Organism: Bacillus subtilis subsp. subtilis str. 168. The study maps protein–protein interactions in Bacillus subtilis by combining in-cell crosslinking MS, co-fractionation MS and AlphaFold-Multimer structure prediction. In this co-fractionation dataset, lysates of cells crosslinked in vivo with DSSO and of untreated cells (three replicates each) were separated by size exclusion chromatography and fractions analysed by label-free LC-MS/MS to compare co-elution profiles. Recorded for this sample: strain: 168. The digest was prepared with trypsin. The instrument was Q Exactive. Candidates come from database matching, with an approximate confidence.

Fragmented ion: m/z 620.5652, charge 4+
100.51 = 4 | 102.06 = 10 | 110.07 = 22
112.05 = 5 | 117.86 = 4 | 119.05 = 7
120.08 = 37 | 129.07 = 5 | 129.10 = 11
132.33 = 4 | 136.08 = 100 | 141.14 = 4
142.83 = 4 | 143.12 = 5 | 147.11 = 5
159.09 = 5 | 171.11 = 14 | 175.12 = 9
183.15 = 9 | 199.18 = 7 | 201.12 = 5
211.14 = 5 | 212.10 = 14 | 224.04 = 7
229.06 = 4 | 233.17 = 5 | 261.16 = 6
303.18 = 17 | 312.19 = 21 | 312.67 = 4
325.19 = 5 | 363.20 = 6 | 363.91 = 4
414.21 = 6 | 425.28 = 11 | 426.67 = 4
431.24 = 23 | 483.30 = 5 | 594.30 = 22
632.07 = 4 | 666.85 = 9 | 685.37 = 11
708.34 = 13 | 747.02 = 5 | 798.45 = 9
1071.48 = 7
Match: TPILGLDVWEHAYYLNYQNR(me)
Match confidence: 30%
Precursor neutral mass: 2478.232 Da
Peak labels:
ion	m/z
Imm-E	102.06
Imm-H	110.07
Imm-Y	136.08
Imm-W	159.09
a2	171.11
internal PI-CO	183.15
internal PI	211.14
y2	303.18
b3	312.19
y3-NH3	414.21
b4	425.28
y3	431.24
y4	594.30
b12++	666.85
y5	708.34